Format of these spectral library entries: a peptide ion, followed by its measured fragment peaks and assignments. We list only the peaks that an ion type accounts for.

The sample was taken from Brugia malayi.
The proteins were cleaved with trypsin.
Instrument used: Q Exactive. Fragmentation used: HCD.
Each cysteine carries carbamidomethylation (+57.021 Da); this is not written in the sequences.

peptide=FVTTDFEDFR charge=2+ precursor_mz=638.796
112.087 : 2 "imm(R-17)"; 120.081 : 100 "imm(F)"; 158.092 : 5 "y1-17"; 173.128 : 1 "internal VT-28"; 175.108 : 3 "internal TT-28"; 175.119 : 11 "y1"; 185.092 : 4 "internal TT-18"; 201.123 : 1 "internal VT";
203.102 : 2 "internal TT"; 217.082 : 2 "internal TD"; 219.149 : 44 "a2"; 235.108 : 7 "internal DF-28"; 247.144 : 13 "b2"; 249.123 : 2 "internal FE-28"; 263.103 : 2 "internal DF"; 277.118 : 2 "internal FE";
300.119 : 3 "internal TTD-18"; 305.161 : 4 "y2-17"; 318.129 : 2 "internal TTD"; 322.187 : 37 "y2"; 348.191 : 2 "b3"; 392.145 : 2 "internal DFE"; 437.215 : 3 "y3"; 566.256 : 3 "y4";
629.791 : 2 "parent-18^2+"; 713.324 : 11 "y5"; 828.351 : 9 "y6"; 929.400 : 9 "y7"; 1012.429 : 1 "y8-18"; 1030.447 : 30 "y8"
Assignment confidence: 99%